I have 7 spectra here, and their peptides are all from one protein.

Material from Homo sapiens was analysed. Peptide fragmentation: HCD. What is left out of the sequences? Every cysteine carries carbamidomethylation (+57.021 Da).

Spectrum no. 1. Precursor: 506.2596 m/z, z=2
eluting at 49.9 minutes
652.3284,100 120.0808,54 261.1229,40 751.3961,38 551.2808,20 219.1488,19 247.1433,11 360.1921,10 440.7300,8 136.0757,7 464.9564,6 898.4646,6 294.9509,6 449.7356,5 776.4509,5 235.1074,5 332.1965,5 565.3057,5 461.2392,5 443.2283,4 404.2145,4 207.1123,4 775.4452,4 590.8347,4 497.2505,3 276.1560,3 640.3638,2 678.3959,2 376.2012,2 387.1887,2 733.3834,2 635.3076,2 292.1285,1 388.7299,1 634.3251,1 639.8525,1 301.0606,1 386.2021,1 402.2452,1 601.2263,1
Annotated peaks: 276.1560: y2, 404.2145: y3, 551.2808: y4, 652.3284: y5, 751.3961: y6, 376.2012: y6(2+), 898.4646: y7, 449.7356: y7(2+), 261.1229: b2, 360.1921: b3, 461.2392: b4, 386.2021: y3-H2O, 387.1887: y3-NH3, 635.3076: y5-NH3, 733.3834: y6-H2O, 440.7300: y7-H2O(2+), 443.2283: b4-H2O, 332.1965: a3, 497.2505: p-H2O(2+), 219.1488: internal-FV-CO, 247.1433: internal-FV, 120.0808: F immonium
Sequence: (ac)-AFVTFQEK
Estimated confidence: firm

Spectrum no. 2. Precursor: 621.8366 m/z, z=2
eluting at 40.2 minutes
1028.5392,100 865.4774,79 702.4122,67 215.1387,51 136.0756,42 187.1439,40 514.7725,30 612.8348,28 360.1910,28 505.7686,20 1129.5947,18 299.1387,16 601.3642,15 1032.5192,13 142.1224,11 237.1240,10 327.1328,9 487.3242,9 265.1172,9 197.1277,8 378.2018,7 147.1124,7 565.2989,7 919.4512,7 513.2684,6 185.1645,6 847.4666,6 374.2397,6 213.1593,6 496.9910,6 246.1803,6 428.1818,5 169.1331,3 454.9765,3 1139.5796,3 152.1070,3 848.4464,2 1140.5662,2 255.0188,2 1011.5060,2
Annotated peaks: 147.1124: y1, 246.1803: y2, 374.2397: y3, 487.3242: y4, 601.3642: y5, 702.4122: y6, 865.4774: y7, 1028.5392: y8, 514.7725: y8(2+), 1129.5947: y9, 565.2989: y9(2+), 215.1387: b2, 378.2018: b3, 847.4666: y7-H2O, 848.4464: y7-NH3, 1011.5060: y8-NH3, 505.7686: y8-H2O(2+), 197.1277: b2-H2O, 360.1910: b3-H2O, 187.1439: a2, 612.8348: p-H2O(2+), 237.1240: internal-TY-CO, 265.1172: internal-TY, 299.1387: internal-YY-CO, 327.1328: internal-YY, 428.1818: internal-TYY, 136.0756: Y immonium
Sequence: LTYYTNLQVK
Estimated confidence: firm

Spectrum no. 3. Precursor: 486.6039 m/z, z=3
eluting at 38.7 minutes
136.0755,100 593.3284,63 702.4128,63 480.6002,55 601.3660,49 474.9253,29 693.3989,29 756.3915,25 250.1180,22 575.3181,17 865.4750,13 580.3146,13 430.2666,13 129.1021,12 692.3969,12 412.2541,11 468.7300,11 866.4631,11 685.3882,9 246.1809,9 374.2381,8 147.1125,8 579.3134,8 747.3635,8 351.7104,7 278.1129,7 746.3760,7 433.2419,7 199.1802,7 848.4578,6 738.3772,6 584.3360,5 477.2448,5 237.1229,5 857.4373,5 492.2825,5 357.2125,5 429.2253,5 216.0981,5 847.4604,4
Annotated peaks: 147.1125: y1, 246.1809: y2, 374.2381: y3, 601.3660: y5, 702.4128: y6, 351.7104: y6(2+), 865.4750: y7, 433.2419: y7(2+), 430.2666: b4, 593.3284: b5, 756.3915: b6, 857.4373: b7, 429.2253: b7(2+), 129.1021: y1-H2O, 357.2125: y3-NH3, 584.3360: y5-NH3, 685.3882: y6-NH3, 847.4604: y7-H2O, 848.4578: y7-NH3, 412.2541: b4-H2O, 575.3181: b5-H2O, 738.3772: b6-H2O, 480.6002: p-H2O(3+), 216.0981: internal-TN, 136.0755: Y immonium
Sequence: KSLTYYTNLQVK
Estimated confidence: firm

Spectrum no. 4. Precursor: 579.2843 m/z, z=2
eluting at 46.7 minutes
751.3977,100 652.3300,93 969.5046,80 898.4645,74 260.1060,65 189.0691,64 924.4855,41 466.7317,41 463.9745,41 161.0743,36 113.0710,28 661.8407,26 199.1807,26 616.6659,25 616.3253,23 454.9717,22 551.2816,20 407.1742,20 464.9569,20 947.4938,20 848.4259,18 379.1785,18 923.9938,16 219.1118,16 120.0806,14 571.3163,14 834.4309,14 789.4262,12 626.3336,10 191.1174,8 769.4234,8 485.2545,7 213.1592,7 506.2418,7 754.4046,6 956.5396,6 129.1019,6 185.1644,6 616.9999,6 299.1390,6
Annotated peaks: 551.2816: y4, 652.3300: y5, 751.3977: y6, 898.4645: y7, 969.5046: y8, 485.2545: y8(2+), 189.0691: b2, 260.1060: b3, 407.1742: b4, 506.2418: b5, 129.1019: y1-H2O, 161.0743: a2, 379.1785: a4, 191.1174: internal-AF-CO, 219.1118: internal-AF, 120.0806: F immonium
Sequence: GMAFVTFQEK
Estimated confidence: firm

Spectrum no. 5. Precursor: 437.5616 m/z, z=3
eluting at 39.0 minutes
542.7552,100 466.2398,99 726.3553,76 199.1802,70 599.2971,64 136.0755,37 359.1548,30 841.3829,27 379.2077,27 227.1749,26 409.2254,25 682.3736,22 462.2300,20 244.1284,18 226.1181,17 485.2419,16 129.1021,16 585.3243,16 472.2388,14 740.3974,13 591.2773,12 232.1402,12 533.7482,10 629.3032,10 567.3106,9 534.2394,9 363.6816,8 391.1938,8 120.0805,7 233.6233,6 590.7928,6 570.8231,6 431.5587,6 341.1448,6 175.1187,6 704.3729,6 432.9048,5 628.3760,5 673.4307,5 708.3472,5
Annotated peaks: 175.1187: y1, 232.1402: y2, 379.2077: y3, 466.2398: y4, 233.6233: y4(2+), 629.3032: y5, 726.3553: y6, 363.6816: y6(2+), 841.3829: y7, 485.2419: y8(2+), 542.7552: y9(2+), 599.2971: y10(2+), 227.1749: b2, 585.3243: b5, 682.3736: b6, 708.3472: y6-H2O, 533.7482: y9-H2O(2+), 534.2394: y9-NH3(2+), 567.3106: b5-H2O, 199.1802: a2, 431.5587: p-H2O(3+), 244.1284: internal-DK, 359.1548: internal-DKD, 472.2388: internal-LDKD, 120.0805: F immonium, 136.0755: Y immonium
Sequence: LLDKDPYSFGR
Estimated confidence: firm

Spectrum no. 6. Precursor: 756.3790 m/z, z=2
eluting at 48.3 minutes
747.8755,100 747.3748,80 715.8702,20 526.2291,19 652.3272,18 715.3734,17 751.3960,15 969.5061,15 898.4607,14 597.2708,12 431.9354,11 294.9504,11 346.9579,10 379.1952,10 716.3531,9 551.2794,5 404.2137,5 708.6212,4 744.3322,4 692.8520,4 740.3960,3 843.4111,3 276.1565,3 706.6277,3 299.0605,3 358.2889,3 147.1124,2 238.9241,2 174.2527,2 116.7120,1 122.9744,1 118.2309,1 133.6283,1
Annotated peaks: 147.1124: y1, 276.1565: y2, 404.2137: y3, 551.2794: y4, 652.3272: y5, 751.3960: y6, 898.4607: y7, 969.5061: y8, 379.1952: b4-NH3, 526.2291: b5-NH3, 597.2708: b6-NH3, 744.3322: b7-NH3, 843.4111: b8-NH3, 747.3748: p-H2O(2+), 747.8755: p-NH3(2+)
Sequence: QPLGM(ox)AFVTFQEK
Estimated confidence: firm

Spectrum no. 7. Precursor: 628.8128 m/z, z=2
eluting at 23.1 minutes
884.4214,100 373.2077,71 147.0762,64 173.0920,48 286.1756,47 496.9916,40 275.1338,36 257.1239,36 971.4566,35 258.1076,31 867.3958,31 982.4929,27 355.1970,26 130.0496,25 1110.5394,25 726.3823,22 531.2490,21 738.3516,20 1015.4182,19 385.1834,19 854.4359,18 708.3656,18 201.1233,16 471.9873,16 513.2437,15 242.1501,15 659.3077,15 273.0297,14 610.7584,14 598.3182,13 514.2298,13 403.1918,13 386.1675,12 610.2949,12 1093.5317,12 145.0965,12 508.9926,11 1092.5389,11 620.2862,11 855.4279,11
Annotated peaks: 147.0762: y1, 275.1338: y2, 403.1918: y3, 531.2490: y4, 659.3077: y5, 884.4214: y7, 971.4566: y8, 173.0920: b2, 286.1756: b3, 373.2077: b4, 598.3182: b6, 726.3823: b7, 854.4359: b8, 982.4929: b9, 130.0496: y1-NH3, 257.1239: y2-H2O, 258.1076: y2-NH3, 385.1834: y3-H2O, 386.1675: y3-NH3, 513.2437: y4-H2O, 514.2298: y4-NH3, 867.3958: y7-NH3, 355.1970: b4-H2O, 708.3656: b7-H2O, 1092.5389: b10-H2O, 1093.5317: b10-NH3, 145.0965: a2, 201.1233: internal-LS, 610.2949: internal-PQQQQ, 738.3516: internal-PQQQQQ
Sequence: TALSPQQQQQQ
Estimated confidence: firm

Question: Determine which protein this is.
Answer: Mechanosensitive cation channel TMEM63A (TMEM63A, O94886).

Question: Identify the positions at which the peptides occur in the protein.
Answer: LLDKDPYSFGR (170-180), KSLTYYTNLQVK (281-292), LTYYTNLQVK (283-292), QPLGMAFVTFQEK (345-357), GMAFVTFQEK (348-357), AFVTFQEK (350-357), TALSPQQQQQQ (765-775).

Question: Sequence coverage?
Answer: Covered residues: 47/807 (6%).